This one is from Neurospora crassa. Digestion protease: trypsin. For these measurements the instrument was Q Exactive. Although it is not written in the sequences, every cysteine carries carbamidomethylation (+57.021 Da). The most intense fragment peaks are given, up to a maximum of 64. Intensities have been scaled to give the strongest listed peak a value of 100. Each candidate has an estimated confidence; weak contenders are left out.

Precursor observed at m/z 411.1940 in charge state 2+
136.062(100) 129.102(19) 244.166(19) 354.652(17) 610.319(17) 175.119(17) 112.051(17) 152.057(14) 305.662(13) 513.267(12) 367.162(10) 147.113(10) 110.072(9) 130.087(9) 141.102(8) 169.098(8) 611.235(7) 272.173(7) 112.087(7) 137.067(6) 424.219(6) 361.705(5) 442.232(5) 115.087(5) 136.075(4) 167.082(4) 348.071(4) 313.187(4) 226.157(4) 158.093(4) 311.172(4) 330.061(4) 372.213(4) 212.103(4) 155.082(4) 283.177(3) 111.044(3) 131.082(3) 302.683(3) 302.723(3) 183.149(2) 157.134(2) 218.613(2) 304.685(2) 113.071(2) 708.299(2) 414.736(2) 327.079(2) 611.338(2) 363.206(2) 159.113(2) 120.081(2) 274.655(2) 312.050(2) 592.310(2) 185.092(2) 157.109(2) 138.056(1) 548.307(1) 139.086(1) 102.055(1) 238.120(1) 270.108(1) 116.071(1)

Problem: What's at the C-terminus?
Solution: Lysine, K.

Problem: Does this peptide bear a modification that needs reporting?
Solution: Yes: phosphorylation on S5.

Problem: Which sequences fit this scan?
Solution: IPAES[Phospho]PK - 99%

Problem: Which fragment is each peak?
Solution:
102.06: imm(E)
129.10: y1-H2O
130.09: y1-NH3
147.11: y1
183.15: a2
226.16: y2-H2O
244.17: y2
305.66: y6-H3PO4 2+
313.19: y3-H3PO4
354.65: y6 2+
442.23: y4-H3PO4
513.27: y5-H3PO4
610.32: y6-H3PO4
708.30: y6

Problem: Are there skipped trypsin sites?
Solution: It has none.

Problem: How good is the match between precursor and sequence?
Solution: The calculated m/z is 411.1939, so the error is +0.3 ppm.

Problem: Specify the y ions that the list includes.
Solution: y1, y2 and y6.